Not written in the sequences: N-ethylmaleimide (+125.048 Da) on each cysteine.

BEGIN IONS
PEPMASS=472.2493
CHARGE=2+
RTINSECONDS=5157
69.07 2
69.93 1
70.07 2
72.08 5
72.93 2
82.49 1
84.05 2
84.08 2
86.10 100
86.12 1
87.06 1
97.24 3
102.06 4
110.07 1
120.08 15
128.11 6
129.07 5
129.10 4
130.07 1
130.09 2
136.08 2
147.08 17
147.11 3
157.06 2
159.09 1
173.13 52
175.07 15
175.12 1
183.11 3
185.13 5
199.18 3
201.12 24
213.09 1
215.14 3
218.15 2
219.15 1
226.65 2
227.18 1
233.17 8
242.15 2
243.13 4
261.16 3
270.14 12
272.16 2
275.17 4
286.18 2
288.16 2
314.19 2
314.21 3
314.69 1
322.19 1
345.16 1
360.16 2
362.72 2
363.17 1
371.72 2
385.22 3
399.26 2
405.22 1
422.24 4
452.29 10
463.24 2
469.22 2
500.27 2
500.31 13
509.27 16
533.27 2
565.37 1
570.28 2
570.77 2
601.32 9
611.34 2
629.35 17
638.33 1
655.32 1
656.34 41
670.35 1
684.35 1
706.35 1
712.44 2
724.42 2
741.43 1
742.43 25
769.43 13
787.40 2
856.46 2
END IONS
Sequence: SSIFSFGAK
P(correct): 99%
Could also be: nothing close
Modified residues: none | Theoretical neutral mass: 942.4811 Da | Precursor error: +3.1 ppm | Matched intensity: 57% | Protein: Nuclear pore complex protein Nup50 (Nup50, Q7K0D8) | Measured neutral mass: 942.484 Da | Order not fixed by the main ion series: none
Peak identities: imm L/I 86.10; y6+ 656.34; y2-NH3+ 201.12; a2+ 147.08; y5+ 509.27; b2+ 175.07; imm F 120.08; y7+ 769.43; b3-H2O+ 270.14; internal IF-CO 233.17; internal GA 129.07; y4+ 422.24; y1-H2O+ 129.10; y3+ 275.17; internal IF 261.16; y1+ 147.11; y7++ 385.22; y8+ 856.46; b3+ 288.16; imm K-NH3 84.08; p-H2O++ 463.24; y2+ 218.15; b2-H2O+ 157.06; y1-NH3+ 130.09; internal SFGA 363.17; y6-H2O+ 638.33

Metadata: Sample from Drosophila melanogaster. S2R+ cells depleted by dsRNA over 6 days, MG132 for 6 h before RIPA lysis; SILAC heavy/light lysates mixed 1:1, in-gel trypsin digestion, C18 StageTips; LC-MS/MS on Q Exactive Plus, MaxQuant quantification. Sample conditions: strain: S2R+; material: cells; silac mix: Hakai knockdown (heavy) vs lacZ control knockdown (light), forward. Proteolysis was carried out with trypsin. Instrument: Q Exactive Plus; fragmentation: HCD.